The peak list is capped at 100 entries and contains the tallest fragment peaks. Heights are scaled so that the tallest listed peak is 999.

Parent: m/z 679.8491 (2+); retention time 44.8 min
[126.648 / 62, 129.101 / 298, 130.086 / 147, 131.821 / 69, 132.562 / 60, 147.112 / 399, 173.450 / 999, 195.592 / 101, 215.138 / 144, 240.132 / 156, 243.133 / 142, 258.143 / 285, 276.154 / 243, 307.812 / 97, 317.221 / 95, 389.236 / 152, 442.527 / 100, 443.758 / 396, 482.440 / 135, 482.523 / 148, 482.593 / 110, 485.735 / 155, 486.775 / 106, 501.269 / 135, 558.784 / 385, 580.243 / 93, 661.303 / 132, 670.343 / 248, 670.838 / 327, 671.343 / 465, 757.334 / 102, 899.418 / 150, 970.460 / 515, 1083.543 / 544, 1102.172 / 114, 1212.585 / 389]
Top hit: LEDDQRAAALEK
Confidence: almost certain, 99%
PTMs: none
Formula: C56H95N17O22
Calculated monoisotopic mass: 1357.6838 Da
Explained intensity: 66%
Bond coverage: 8 of 11
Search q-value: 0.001
Neutral mass: 1357.684 Da
Residues the ladder does not order: L1-E2, Q5-R6
Peak assignments:
  1083.543 b10
  970.460 b9
  671.343 p-NH3++
  147.112 y1
  443.758 y8++
  1212.585 b11
  558.784 y10++
  670.838 p-H2O++
  129.101 y1-H2O
  258.143 y2-H2O
  276.154 y2
  485.735 b9++
  389.236 y3
  899.418 b8
  130.086 y1-NH3
  215.138 a2
  243.133 b2
  501.269 y9++
  757.334 b6

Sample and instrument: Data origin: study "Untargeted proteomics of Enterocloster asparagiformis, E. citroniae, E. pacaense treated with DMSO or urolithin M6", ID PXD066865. Sample conditions: material: cell lysate; treatment: vehicle (DMSO); time: 4 h. Protein cleavage by trypsin. The instrument in this experiment was Orbitrap Fusion.